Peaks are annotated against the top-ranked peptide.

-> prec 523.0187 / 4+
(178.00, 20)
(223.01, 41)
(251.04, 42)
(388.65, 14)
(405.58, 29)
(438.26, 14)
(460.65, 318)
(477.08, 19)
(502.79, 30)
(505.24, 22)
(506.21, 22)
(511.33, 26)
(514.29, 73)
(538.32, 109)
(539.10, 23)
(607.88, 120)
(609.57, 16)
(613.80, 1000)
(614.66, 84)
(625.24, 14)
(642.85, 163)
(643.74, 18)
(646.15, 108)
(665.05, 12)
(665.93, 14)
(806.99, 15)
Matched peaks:
511.33,y3
502.79,y7 2+
607.88,y9 2+
405.58,y9 3+
538.32,y12 3+
613.80,y14 3+
642.85,y15 3+
251.04,b2
223.01,a2
Proposed peptides: {"YSPEFK[+8.0142]DPLIDK[+8.0142]EYYR[+10.0083]": 0.99}
PTMs: a heavy SILAC label on K6, a heavy SILAC label on K12 and a heavy SILAC label on R16 | Formula: C79[13C]18H139N13[15N]8O29 | Theoretical neutral mass: 2088.0414 Da | Precursor mass error: +2.0 ppm | Backbone bonds with an ion: 6 of 15 | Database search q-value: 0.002 | Protein match: Small ribosomal subunit protein uS7m (MRPS7, Q9Y2R9) | Location: 37-52 | Precursor neutral mass: 2088.046 Da

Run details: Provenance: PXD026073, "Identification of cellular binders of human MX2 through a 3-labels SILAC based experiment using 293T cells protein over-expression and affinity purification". Sample from Homo sapiens. The proteins were cleaved with trypsin. Note that the instrument was LTQ Orbitrap Velos. Expect fragment mass errors of up to 0.5 m/z.